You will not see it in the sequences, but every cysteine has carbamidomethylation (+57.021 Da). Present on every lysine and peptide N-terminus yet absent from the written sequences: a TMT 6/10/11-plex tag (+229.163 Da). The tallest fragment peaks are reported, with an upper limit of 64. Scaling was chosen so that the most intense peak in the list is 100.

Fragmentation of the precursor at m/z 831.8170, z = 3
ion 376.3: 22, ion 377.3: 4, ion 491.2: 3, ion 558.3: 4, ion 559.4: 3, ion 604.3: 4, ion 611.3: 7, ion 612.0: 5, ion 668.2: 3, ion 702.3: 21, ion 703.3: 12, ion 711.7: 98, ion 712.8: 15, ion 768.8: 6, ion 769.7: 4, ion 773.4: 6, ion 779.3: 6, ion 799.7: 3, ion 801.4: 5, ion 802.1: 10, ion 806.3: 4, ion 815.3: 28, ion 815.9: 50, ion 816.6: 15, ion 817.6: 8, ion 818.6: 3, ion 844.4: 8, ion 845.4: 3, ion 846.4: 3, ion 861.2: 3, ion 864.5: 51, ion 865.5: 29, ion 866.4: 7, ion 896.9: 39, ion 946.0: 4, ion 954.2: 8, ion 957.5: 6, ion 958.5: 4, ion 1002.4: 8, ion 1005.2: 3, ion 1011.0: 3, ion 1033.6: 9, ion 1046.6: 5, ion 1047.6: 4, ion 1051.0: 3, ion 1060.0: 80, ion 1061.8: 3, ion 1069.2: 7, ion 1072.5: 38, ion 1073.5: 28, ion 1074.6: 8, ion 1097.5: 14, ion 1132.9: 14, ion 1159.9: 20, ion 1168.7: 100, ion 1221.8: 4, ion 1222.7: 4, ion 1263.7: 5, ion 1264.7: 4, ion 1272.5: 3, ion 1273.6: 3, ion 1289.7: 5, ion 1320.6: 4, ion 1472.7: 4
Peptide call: AGAGTDAAIDSLKPYLDK
P(correct): 0.99
Runners-up: none close
Elemental formula: C103[13C]12H188N23[15N]3O34
Precursor mass error: +7.9 ppm
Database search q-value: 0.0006
Protein: 6-phosphogluconate dehydrogenase, decarboxylating (gnd, P00350)
Position in protein: 76-93
Observed mass: 2492.429 Da
Order not shown by the fragments: G2-T5, S11-L12, P14-Y15
Peaks accounted for:
mz,ion
376.3,y1
491.2,y2
604.3,y3
864.5,y5
1221.8,y6
611.3,y6^2
711.7,y8^2
861.2,y11^2
896.9,y12^2
954.2,y13^2
1097.5,y17^2
702.3,b6
773.4,b7
844.4,b8
957.5,b9
1072.5,b10
1272.5,b12
815.9,b13^2
1060.0,b17^2
816.6,y10-H2O^2
377.3,y1 13C
703.3,b6 13C
845.4,b8 13C
865.5,y5 13C
958.5,b9 13C
1073.5,b10 13C
1222.7,y6 13C
1273.6,b12 13C

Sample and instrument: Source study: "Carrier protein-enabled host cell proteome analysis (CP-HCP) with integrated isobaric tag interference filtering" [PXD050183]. The sample was obtained from Escherichia coli. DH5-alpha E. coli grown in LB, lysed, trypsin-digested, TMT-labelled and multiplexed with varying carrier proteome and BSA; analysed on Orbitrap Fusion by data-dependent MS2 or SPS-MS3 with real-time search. Recorded for this sample: strain: DH5-alpha; material: cell lysate digest; medium: LB broth. Digestion was done with trypsin. Instrument = Orbitrap Fusion; fragmentation = CID. The fragment scans are low resolution (about ±0.5 m/z).